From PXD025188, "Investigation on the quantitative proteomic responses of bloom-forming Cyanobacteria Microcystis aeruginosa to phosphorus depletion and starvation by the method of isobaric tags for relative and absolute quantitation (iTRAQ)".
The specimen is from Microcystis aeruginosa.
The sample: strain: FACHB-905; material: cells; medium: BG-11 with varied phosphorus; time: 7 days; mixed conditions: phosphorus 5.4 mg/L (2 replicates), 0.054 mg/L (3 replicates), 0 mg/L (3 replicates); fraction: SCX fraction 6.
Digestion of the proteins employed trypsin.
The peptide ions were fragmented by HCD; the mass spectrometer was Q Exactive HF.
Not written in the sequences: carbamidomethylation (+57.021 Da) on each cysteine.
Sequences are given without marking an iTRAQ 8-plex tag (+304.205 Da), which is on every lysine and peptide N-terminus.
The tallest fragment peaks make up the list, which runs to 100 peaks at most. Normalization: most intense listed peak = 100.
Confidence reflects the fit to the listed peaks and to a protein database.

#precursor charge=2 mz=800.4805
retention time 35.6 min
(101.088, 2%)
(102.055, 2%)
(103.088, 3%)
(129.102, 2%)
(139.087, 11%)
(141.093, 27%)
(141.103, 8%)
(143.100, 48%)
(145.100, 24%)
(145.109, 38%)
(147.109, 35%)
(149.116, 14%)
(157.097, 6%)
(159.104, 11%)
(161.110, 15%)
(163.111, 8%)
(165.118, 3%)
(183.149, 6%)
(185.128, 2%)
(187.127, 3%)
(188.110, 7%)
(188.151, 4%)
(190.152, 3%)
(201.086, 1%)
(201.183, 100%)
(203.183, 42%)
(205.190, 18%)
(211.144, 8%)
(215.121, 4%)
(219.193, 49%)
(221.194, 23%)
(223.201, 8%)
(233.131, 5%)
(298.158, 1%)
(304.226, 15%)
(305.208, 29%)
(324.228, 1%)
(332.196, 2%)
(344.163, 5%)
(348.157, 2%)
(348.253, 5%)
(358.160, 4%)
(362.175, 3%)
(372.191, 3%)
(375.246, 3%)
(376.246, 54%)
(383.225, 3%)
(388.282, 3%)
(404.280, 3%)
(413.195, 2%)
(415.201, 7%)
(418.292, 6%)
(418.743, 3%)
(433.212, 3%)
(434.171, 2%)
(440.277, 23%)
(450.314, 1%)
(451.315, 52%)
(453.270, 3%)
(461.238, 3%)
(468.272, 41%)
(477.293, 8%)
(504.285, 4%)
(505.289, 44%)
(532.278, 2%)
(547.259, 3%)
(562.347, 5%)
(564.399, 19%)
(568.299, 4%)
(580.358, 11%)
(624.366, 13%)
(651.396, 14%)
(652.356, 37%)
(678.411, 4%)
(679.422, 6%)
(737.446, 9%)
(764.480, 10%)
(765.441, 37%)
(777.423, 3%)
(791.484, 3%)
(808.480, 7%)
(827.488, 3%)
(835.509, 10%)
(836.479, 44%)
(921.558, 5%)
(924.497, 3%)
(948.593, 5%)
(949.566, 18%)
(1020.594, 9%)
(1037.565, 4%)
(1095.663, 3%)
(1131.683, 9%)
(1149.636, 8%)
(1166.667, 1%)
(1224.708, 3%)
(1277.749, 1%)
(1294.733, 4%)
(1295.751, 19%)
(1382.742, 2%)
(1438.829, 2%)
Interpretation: AEFLALAEK [confident]
Mods: only the fixed ones
Chemical formula: C60[13C]14H122N16[15N]2O20
Theoretical neutral mass: 1598.9493 Da
Precursor error: -1.8 ppm
Cleavages seen: 8 of 8
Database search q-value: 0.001
From protein: Sulfate adenylyltransferase (sat, B0JW81)
Location: 26-34
Taxon: Microcystis aeruginosa
Residues the ladder does not order: none
Ions assigned: 376.246: b1 | 451.315: y1 | 505.289: b2 | 836.479: b5 | 765.441: b4 | 652.356: b3 | 305.208: tag ion | 949.566: b6 | 651.396: y3 | 624.366: a3 | 580.358: y2 | 835.509: y5 | 764.480: y4 | 737.446: a4 | 1020.594: b7 | 1149.636: b8 | 477.293: a2 | 808.480: a5 | 948.593: y6 | 348.253: a1 | 562.347: y2-H2O | 1095.663: y7 | 1224.708: y8 | 461.238: int. EFLA | 332.196: int. FLA | 102.055: imm(E)